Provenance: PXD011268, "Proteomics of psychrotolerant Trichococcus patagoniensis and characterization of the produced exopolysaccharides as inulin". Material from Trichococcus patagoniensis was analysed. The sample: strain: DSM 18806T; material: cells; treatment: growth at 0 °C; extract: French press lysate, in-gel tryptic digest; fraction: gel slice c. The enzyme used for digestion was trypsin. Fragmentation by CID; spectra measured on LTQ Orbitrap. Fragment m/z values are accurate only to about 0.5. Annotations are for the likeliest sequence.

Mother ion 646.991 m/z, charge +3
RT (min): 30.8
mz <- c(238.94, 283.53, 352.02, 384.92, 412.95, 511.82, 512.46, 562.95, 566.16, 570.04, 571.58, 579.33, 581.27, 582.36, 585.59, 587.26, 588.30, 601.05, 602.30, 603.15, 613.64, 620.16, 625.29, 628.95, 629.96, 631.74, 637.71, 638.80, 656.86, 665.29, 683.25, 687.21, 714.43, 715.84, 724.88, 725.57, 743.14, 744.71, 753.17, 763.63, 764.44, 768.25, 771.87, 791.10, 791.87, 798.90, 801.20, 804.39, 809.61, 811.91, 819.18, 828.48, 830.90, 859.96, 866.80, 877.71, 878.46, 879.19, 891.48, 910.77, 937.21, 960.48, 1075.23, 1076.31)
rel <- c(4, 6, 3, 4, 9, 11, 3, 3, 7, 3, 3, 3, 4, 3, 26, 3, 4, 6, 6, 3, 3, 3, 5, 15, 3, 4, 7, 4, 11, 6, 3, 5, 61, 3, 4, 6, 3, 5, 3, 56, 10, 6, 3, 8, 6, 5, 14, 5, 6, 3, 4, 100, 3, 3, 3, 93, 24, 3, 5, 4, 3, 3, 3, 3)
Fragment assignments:
- 566.16: y4
- 656.86: y11++
- 714.43: y12++
- 763.63: y13++
- 828.48: y14++
- 877.71: y15++
- 585.59: y15+++
- 412.95: b4
- 511.82: b5
- 1075.23: b10
- 637.71: b12++
- 687.21: b13++
- 744.71: b14++
- 628.95: b12-H2O++ or b12-NH3++
Best candidate: ALVEVDGDM[Oxidation]EKAVDYLR, probability 99%
Modified residues: oxidation on M9; Molecular formula: C83H135N21O30S; Calculated monoisotopic mass: 1937.9404 Da; Bonds covered: 9 of 16; Protein: Elongation factor Ts (tsf, A0A2T5IK99); Residues: 26-42; Protein's organism: Trichococcus patagoniensis